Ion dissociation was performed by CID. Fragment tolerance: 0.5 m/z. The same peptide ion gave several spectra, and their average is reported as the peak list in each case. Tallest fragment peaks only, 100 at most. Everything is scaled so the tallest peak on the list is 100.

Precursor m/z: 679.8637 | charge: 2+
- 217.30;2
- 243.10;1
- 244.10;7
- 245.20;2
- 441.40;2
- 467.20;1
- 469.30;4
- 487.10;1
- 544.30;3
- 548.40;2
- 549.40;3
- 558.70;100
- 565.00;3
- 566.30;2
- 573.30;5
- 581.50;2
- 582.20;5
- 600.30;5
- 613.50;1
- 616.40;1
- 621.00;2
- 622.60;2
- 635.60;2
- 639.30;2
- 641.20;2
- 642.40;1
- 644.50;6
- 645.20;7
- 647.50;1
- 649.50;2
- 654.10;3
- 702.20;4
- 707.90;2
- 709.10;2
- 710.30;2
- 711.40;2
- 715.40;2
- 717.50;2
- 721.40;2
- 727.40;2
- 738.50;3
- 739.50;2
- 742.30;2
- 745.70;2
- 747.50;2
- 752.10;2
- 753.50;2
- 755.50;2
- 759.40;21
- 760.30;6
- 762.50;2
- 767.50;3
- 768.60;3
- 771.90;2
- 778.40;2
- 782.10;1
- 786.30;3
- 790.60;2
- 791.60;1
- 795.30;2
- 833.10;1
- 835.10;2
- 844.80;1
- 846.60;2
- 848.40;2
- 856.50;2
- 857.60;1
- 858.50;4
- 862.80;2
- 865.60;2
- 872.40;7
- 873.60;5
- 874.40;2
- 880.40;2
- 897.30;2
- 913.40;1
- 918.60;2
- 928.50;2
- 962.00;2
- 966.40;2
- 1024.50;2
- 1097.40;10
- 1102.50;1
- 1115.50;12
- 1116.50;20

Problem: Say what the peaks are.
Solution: 244.10 y_2 +PK, 573.30 y_5 +SEI, 759.40 y_7 +GE, 872.40 y_8 +L, 1116.50 y_10 +PF, 558.70 y_10^2, 600.30 b_5, 786.30 b_7 +GE, 1115.50 b_10 +SEI, 582.20 b_5-H2O, 639.30 b_6-H2O, 1097.40 b_10-H2O, 760.30 y_7 M+1, 873.60 y_8 M+1

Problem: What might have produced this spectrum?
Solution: EIPFLGESEIPK
Match confidence: very high, 99%

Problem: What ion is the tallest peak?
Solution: Ion y_10^2 is the peak at m/z 558.70: the last 10 residues (PFLGESEIPK), charge 2+.

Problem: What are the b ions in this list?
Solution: b5, b7 and b10.

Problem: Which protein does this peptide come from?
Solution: UBA domain-containing protein Mud1 (mud1, Q10256), residues 222 to 233.

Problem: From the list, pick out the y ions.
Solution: y2, y5, y7, y8 and y10.